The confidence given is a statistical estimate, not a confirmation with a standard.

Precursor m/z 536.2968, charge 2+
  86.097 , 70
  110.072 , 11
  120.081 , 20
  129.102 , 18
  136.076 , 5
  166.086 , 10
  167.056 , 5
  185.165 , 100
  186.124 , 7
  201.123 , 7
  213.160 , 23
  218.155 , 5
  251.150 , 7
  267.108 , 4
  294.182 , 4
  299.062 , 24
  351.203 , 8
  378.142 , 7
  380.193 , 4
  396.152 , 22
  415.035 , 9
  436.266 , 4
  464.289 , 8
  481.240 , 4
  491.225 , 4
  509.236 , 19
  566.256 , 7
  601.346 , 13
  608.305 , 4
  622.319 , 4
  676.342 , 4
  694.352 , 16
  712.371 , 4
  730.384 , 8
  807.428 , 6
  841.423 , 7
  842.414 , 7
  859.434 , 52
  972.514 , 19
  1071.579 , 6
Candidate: VIEEHLGKF, secure
Bond coverage: 8 of 8
From protein: Ribosomal protein uL30-like (RPL7L1, Q6DKI1)
Position in protein: 181-189
Organism: Homo sapiens
Order not fixed by the main ion series: none
Identified fragments: immonium L/I 86.097, immonium H 110.072, immonium F 120.081, y1 166.086, a2 185.165, internal GK 186.124, b2 213.160, internal HL 251.150, internal EH 267.108, y2 294.182, y3 351.203, internal EEH-18 378.142, internal EHL 380.193, internal EEH 396.152, internal HLGK 436.266, y4 464.289, internal IEEH 509.236, y5 601.346, b5 608.305, y6 730.384, y7-18 841.423, y7 859.434, y8 972.514, precursor 1071.579

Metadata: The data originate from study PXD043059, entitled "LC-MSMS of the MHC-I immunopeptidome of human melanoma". organism=Homo sapiens. Sample conditions: extract: MHC class I immunoprecipitated peptides. Take into account that no protease digestion was applied to these peptides. Instrument for these spectra: orbitrap.